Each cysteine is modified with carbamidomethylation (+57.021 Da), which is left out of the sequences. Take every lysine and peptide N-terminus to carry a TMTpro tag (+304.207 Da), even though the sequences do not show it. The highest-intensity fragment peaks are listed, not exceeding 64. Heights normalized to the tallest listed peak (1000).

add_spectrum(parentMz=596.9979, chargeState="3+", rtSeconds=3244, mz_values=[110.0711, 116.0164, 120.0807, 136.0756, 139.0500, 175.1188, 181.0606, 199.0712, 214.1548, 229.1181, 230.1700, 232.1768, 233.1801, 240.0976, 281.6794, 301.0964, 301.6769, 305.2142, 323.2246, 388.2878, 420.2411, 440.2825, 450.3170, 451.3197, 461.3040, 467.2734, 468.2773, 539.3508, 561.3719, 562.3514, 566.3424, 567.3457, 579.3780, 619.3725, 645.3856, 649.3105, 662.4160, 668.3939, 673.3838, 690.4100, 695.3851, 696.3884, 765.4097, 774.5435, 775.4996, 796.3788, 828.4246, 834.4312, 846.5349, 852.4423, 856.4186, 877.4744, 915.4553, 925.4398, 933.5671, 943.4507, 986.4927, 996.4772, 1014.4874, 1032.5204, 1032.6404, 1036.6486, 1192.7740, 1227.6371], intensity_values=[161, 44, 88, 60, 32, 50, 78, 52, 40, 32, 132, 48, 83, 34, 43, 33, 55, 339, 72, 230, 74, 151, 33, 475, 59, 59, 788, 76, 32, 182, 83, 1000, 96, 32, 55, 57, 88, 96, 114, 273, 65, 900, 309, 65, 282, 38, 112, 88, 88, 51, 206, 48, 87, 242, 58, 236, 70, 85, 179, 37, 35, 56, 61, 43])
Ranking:
  YVECSALT[-18.0106]QK, probability 0.90
Modifications: dehydration on T8 | Elemental formula: C67[13C]14H131N15[15N]4O23S | Theoretical neutral mass: 1787.9737 Da | Mass error: -1.0 ppm | Observed mass: 1787.972 Da
Annotation:
ion	m/z
y1	451.3197
y2	579.3780
y3	662.4160
y4	775.4996
y5	846.5349
y6	933.5671
b1	468.2773
b2	567.3457
b3	696.3884
b4	856.4186
b5	943.4507
b6	1014.4874
y2-NH3	562.3514
y2-NH3(2+)	281.6794
y3-NH3	645.3856
b5-H2O	925.4398
b6-H2O	996.4772
a1	440.2825
a2	539.3508
a3	668.3939
a4	828.4246
a5	915.4553
a6	986.4927
int. VE	229.1181
immonium Y	136.0756
whole tag	305.2142

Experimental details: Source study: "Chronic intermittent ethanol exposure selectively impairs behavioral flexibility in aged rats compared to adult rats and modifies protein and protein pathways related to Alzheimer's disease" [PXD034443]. The sample was sourced from Rattus norvegicus. Sample conditions: material: hippocampus; time: aged (70 weeks old at start); tmt mix: ethanol gavage and water gavage rats; fraction: 17. Protein digestion was performed with trypsin. The peptides were measured on Q Exactive HF.